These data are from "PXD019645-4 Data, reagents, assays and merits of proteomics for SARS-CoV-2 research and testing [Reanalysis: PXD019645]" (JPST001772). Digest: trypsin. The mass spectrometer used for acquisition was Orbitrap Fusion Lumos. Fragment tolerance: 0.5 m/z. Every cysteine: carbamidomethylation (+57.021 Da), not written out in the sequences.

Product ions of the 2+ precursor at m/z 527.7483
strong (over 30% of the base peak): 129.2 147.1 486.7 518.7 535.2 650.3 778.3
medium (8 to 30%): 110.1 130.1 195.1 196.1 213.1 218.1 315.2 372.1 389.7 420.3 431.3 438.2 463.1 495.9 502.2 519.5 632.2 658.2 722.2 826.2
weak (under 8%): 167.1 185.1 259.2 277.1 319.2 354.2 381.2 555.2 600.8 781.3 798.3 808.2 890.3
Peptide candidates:
- EM[Oxidation]KDYGPAK, 0.99
Matched intensity: 62%; Cleavages seen: 8 of 8; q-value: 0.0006
Interpreted peaks: 129.2 = y1-H2O, 147.1 = y1, 218.1 = y2, 259.2 = b2-H2O, 277.1 = b2, 315.2 = y3, 354.2 = y4-H2O, 372.1 = y4, 389.7 = y7^2, 463.1 = y8^2, 502.2 = b4-H2O, 518.7 = prec-H2O^2, 535.2 = y5, 632.2 = y6-H2O, 650.3 = y6, 722.2 = b6-H2O, 778.3 = y7, 890.3 = b8-H2O